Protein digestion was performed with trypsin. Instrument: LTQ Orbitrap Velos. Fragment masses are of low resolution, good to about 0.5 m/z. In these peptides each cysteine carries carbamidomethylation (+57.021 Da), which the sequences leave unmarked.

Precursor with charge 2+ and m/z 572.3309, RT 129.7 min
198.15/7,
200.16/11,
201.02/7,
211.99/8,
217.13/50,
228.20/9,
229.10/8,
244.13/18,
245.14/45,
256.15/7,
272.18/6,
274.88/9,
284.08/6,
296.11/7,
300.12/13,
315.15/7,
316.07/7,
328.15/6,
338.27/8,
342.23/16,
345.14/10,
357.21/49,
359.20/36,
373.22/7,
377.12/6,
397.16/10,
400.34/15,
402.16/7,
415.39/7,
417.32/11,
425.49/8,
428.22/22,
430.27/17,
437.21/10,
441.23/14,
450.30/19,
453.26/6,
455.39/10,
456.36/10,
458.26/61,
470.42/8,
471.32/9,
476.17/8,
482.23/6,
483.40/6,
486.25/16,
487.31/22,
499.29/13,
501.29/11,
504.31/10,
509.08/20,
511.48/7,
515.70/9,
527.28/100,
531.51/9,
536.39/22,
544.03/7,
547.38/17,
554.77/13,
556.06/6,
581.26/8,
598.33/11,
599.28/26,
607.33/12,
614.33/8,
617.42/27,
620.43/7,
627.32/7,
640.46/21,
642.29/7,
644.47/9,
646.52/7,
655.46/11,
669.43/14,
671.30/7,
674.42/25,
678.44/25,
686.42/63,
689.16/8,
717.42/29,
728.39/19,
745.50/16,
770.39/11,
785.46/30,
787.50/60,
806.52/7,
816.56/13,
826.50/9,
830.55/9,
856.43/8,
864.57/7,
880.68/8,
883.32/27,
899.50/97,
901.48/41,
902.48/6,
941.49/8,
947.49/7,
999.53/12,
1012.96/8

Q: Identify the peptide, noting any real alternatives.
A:
1) MLNVDLTPIK | 99%

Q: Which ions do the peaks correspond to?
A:
ion	m/z
y3	357.21
y6	686.42
y7	785.46
y8	899.50
y8^2	450.30
b2	245.14
b3	359.20
b7	787.50
b3-NH3	342.23
b7-NH3	770.39
a2	217.13
a4	430.27
b4-NH3 or y4-NH3	441.23
y4 or b4	458.26

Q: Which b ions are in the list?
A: b2, b3 and b7.